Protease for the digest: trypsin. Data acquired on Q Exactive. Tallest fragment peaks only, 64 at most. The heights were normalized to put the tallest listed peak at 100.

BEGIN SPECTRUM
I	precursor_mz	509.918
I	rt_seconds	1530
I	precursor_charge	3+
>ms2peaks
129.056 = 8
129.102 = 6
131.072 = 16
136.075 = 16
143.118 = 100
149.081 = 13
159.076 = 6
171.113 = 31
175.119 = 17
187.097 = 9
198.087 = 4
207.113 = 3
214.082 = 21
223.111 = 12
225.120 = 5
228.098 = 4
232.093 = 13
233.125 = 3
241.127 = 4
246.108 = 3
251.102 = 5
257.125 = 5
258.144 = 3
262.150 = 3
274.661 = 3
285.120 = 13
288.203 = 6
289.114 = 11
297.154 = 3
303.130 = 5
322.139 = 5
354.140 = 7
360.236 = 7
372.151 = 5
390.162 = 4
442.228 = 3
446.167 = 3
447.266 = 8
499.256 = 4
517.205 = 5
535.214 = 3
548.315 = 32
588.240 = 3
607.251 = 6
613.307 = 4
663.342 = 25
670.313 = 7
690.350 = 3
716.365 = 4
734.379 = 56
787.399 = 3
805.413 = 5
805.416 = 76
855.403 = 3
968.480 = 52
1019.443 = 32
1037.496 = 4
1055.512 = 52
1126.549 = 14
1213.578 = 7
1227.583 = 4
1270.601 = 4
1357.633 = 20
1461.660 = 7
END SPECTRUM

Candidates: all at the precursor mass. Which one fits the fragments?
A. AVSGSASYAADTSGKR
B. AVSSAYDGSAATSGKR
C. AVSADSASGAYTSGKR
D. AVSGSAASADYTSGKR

Answer: A
Totals of matched b and y ions: 16 for A, 9 for B, 10 for C and 12 for D.

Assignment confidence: 0.99
Fragment assignments: y1 at 175.119, y3 at 360.236, y4 at 447.266, y5 at 548.315, y5 2+ at 274.661, y6 at 663.342, y7 at 734.379, y8 at 805.416, y9 at 968.480, y10 at 1055.512, y11 at 1126.549, y12 at 1213.578, y13 at 1270.601, y14 at 1357.633, b2 at 171.113, b3 at 258.144, y7-H2O at 716.365, y8-H2O at 787.399, y10-H2O at 1037.496, y14-H2O 2+ at 670.313, b4-H2O at 297.154, a2 at 143.118, int(SA) at 159.076, int(SGS-H2O) at 214.082, int(SAS-H2O) at 228.098, int(SGS) at 232.093, int(SAS) at 246.108, int(SY) at 251.102, int(SGSA) at 303.130, int(ASY) at 322.139, imm Y at 136.075